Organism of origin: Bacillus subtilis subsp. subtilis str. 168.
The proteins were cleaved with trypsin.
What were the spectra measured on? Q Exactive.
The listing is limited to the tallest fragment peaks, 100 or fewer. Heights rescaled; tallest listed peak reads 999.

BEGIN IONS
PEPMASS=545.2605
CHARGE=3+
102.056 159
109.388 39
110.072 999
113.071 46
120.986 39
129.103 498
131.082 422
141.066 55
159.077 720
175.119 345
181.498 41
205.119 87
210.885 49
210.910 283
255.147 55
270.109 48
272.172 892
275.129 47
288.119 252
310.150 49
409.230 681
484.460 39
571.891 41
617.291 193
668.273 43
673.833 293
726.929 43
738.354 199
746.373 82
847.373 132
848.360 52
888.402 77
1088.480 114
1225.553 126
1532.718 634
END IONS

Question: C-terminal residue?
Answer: The residue is arginine (R).

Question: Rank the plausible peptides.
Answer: TGEISREDAEHHPR
Conf.: 0.99

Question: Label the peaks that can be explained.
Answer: 102.056: imm. E, 110.072: imm. H, 131.082: a2, 141.066: b2-H2O, 159.077: b2, 175.119: y1, 205.119: y3²⁺, 255.147: y2-NH3, 270.109: b3-H2O, 272.172: y2, 288.119: b3, 409.230: y3, 617.291: y10²⁺, 673.833: y11²⁺, 738.354: y12²⁺, 746.373: y6, 888.402: b8, 1088.480: b10, 1225.553: b11, 1532.718: y13

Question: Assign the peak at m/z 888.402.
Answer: The ion at m/z 888.402 is b8, corresponding to the first 8 residues (TGEISRED), charge 1+.

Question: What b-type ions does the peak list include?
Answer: b2, b3, b8, b10 and b11.

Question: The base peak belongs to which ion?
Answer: m/z 110.072 is imm. H: the immonium ion of histidine.

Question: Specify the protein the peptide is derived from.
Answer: Protein phosphatase PrpC (prpC, O34779), residues 148 to 161.